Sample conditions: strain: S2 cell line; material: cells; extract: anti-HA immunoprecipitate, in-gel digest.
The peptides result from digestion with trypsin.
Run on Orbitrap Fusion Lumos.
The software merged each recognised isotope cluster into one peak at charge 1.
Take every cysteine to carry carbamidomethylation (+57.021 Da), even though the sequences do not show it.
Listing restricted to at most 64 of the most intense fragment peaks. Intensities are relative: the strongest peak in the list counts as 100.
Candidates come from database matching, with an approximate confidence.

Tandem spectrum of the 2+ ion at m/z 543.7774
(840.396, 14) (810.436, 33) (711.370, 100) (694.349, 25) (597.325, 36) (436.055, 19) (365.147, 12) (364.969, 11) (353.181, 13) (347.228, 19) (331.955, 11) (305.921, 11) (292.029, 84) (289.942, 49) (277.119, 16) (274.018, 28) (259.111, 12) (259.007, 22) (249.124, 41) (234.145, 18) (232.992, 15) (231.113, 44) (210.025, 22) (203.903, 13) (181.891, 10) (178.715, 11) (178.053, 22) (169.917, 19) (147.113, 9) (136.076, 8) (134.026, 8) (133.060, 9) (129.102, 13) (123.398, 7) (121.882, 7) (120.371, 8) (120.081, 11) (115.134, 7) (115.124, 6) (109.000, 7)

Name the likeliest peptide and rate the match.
{"EFVNSYLSK": "almost certain, 99%"}

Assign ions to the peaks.
147.113,y1
234.145,y2
347.228,y3
597.325,y5
711.370,y6
810.436,y7
277.119,b2
129.102,y1-H2O
259.111,b2-H2O
249.124,a2
365.147,internal NSY
120.081,imm(F)
136.076,imm(Y)

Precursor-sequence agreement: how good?
The theoretical value, m/z 543.7769, yields a relative error of +0.8 ppm.

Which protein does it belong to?
AFG3 like matrix AAA peptidase subunit 2, isoform A (Afg3l2, Q8T4G5), residues 192 to 200.